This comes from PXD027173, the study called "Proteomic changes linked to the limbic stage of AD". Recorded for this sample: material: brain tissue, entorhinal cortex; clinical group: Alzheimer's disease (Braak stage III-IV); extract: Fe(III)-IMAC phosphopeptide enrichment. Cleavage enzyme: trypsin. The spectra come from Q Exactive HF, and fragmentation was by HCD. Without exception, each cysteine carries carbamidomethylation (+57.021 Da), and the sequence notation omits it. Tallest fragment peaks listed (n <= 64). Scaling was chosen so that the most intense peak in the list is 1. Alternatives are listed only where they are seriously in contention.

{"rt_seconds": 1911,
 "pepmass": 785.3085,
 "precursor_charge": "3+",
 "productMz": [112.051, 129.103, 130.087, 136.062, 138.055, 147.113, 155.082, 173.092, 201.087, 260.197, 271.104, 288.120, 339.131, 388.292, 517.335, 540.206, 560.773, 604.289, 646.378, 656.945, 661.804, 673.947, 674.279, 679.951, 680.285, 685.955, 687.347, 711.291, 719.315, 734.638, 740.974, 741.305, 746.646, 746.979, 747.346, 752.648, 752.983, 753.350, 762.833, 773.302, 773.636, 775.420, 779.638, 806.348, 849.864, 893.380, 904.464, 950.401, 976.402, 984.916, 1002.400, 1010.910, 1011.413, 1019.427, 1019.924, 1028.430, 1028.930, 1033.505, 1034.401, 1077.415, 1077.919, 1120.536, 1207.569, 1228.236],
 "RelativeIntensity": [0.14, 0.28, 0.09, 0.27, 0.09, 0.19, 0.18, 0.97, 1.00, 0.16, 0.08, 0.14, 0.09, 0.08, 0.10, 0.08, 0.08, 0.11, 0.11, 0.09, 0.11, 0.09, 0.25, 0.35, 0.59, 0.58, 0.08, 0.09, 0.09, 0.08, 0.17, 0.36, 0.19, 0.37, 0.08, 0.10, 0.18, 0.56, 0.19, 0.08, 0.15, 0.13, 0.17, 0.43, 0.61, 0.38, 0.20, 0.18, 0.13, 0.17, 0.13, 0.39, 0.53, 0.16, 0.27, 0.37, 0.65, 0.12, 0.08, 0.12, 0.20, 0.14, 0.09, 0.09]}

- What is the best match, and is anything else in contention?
  1) AESS[Phospho]NSSSSDDSSEEEEEKLK	fairly high
2) AES[Phospho]SNSSSSDDSSEEEEEKLK	very low
The fragments leave the site open.

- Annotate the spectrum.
  129.103 y1-H2O, 130.087 y1-NH3, 147.113 y1, 173.092 a2, 201.087 b2, 260.197 y2, 288.120 b3, 388.292 y3, 517.335 y4, 560.773 y9^2, 604.289 y10^2, 646.378 y5, 661.804 y11^2, 719.315 y12^2, 752.648 prec-H3PO4^3, 752.983 prec-H3PO4^3 13C, 762.833 y13^2, 775.420 y6, 779.638 prec-NH3^3, 806.348 y14^2, 849.864 y15^2, 893.380 y16^2, 904.464 y7, 950.401 y17^2, 984.916 y18-H3PO4^2, 1028.430 y19-H3PO4^2, 1028.930 y19-H3PO4^2 13C, 1033.505 y8, 1077.415 y19^2, 1077.919 y19^2 13C, 1120.536 y9, 1207.569 y10